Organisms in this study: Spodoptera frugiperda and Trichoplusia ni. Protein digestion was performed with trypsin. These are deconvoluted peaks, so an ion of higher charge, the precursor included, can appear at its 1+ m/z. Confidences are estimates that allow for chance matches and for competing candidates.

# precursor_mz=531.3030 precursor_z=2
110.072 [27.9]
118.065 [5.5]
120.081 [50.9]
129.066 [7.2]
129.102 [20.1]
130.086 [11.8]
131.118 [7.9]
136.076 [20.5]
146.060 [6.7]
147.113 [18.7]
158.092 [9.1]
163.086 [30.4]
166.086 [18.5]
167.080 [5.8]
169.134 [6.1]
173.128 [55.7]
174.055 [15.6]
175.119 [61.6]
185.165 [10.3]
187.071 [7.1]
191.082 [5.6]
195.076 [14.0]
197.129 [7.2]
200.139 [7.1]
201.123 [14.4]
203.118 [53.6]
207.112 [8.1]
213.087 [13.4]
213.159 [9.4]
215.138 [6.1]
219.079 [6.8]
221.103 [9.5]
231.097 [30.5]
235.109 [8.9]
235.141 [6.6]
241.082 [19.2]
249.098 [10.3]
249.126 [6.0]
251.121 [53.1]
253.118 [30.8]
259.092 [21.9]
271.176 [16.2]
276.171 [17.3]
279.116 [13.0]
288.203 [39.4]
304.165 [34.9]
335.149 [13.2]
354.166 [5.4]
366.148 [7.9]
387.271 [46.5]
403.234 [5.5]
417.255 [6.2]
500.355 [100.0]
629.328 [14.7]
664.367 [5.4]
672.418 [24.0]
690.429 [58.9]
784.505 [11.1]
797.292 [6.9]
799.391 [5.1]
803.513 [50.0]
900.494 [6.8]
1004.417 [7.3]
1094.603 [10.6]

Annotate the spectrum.
175.119 -> y1 +R, 288.203 -> y2 +L, 387.271 -> y3 +V, 500.355 -> y4 +L, 690.429 -> y5 +W[+3.9949], 803.513 -> y6 +L, 259.092 -> b2 +EE, 158.092 -> y1-NH3, 271.176 -> y2-NH3, 241.082 -> b2-H2O, 354.166 -> b3-H2O, 231.097 -> a2, 403.234 -> internal-W[+3.9949]LV

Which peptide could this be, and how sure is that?
EELW[+3.9949]LVLR
Probability correct: 90%

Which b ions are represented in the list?
b2.